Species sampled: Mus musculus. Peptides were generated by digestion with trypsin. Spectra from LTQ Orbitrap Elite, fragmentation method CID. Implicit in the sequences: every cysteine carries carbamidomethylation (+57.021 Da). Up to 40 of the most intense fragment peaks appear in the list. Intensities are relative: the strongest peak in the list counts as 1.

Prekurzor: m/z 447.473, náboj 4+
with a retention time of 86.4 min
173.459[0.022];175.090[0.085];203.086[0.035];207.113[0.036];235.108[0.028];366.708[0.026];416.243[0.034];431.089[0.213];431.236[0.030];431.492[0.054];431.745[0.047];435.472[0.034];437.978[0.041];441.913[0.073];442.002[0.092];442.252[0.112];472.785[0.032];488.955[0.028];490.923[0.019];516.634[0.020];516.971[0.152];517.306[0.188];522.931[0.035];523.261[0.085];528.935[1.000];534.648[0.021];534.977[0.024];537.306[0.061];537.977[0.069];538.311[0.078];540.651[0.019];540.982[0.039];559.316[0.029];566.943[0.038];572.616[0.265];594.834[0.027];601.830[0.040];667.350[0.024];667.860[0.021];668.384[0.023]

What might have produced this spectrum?
AMNHMEELVSLKPCK - 99%

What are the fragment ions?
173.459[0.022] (?);175.090[0.085] (a2);203.086[0.035] (b2);207.113[0.036] (?);235.108[0.028] (?);366.708[0.026] (y6(2+));416.243[0.034] (y7(2+));431.089[0.213] (?);431.236[0.030] (?);431.492[0.054] (?);431.745[0.047] (?);435.472[0.034] (?);437.978[0.041] (?);441.913[0.073] (?);442.002[0.092] (?);442.252[0.112] (?);472.785[0.032] (y8(2+));488.955[0.028] (?);490.923[0.019] (y12(3+));516.634[0.020] (?);516.971[0.152] (?);517.306[0.188] (?);522.931[0.035] (?);523.261[0.085] (?);528.935[1.000] (y13(3+));534.648[0.021] (?);534.977[0.024] (?);537.306[0.061] (y9(2+));537.977[0.069] (?);538.311[0.078] (?);540.651[0.019] (?);540.982[0.039] (?);559.316[0.029] (?);566.943[0.038] (?);572.616[0.265] (y14(3+));594.834[0.027] (?);601.830[0.040] (y10(2+));667.350[0.024] (y11(2+));667.860[0.021] (?);668.384[0.023] (?)

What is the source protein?
Vacuolar protein sorting-associated protein 8 homolog (Vps8, Q0P5W1), residues 959 to 973.